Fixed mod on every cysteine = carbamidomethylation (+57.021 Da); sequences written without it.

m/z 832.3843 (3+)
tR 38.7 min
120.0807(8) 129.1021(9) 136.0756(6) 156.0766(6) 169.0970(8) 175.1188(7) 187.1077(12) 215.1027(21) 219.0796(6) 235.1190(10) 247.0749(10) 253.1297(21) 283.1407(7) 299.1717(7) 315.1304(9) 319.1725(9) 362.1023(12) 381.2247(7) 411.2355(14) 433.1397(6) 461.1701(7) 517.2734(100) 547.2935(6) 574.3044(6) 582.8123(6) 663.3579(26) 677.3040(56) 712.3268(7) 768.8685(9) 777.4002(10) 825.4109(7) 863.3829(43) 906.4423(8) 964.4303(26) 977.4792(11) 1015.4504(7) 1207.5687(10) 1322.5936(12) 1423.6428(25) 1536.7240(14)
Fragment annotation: {"y_1 +H": 156.0766, "y_2 +P": 253.1297, "y_3 +K": 381.2247, "y_6 +PNA": 663.3579, "y_7 +N": 777.4002, "y_8 +E": 906.4423, "y_9 +A": 977.4792, "y_11 +TE": 1207.5687, "y_12 +D": 1322.5936, "y_13 +T": 1423.6428, "y_13++": 712.3268, "y_14 +L": 1536.7240, "y_14++": 768.8685, "y_15++ +L": 825.4109, "b_2 +VD": 215.1027, "b_4 +MD": 461.1701, "y_2-H2O": 235.1190, "a_2": 187.1077, "internal PNA": 283.1407, "internal NAL": 299.1717, "internal AEN": 315.1304, "internal DMD": 362.1023, "internal PNAK": 411.2355, "internal DMDA": 433.1397}
Putative peptide: VDMDAENALLTDTEAENPNAKPH [firm, 99%]
Modified residues: none | Formula: C103H163N29O41S | Calculated mass: 2494.1282 Da | Matched intensity: 47% | Neutral mass: 2494.131 Da | Order not shown by the fragments: V1-D2, M3-D4, A5-A8, T13-E14, P18-A20

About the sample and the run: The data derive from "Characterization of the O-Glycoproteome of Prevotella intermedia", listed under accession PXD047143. Origin (species): Prevotella intermedia ATCC 25611 = DSM 20706. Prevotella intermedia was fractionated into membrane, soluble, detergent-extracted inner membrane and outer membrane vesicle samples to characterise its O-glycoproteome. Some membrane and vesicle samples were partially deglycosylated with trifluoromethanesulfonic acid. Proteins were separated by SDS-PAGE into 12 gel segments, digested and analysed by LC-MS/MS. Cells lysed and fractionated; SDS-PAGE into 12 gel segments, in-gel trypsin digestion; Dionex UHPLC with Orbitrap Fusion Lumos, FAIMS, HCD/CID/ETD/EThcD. Sample conditions: strain: ATCC 25611. Protein digestion was performed with trypsin. Tandem mass spectra were obtained on Orbitrap Fusion Lumos.